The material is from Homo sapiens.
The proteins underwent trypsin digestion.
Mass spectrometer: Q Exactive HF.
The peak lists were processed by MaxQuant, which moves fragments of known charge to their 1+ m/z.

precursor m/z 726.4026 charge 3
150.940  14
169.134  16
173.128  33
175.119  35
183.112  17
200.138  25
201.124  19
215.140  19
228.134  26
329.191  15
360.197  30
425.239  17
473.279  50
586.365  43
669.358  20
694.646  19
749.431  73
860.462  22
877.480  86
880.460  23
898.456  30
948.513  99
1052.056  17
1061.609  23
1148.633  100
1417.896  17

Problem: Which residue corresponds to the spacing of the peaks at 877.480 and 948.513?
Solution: Spacing 71.033 -> alanine (A), residue mass 71.037.

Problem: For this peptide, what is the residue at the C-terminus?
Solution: Arginine, R.

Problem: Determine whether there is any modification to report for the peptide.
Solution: Nope.

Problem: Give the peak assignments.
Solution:
ion	m/z
VT-CO internal	173.128
y1+	175.119
VT-H2O internal	183.112
a2+	200.138
VT internal	201.124
TI internal	215.140
b2+	228.134
y3+	360.197
b4-NH3+	425.239
y4+	473.279
y5+	586.365
b7-H2O+	669.358
y6+	749.431
y7-NH3+	860.462
y7+	877.480
b10-H2O+	898.456
y8+	948.513
y9+	1061.609
y10+	1148.633

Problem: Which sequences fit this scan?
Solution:
1. QVTITGSAASISLAQYLINAR: 0.99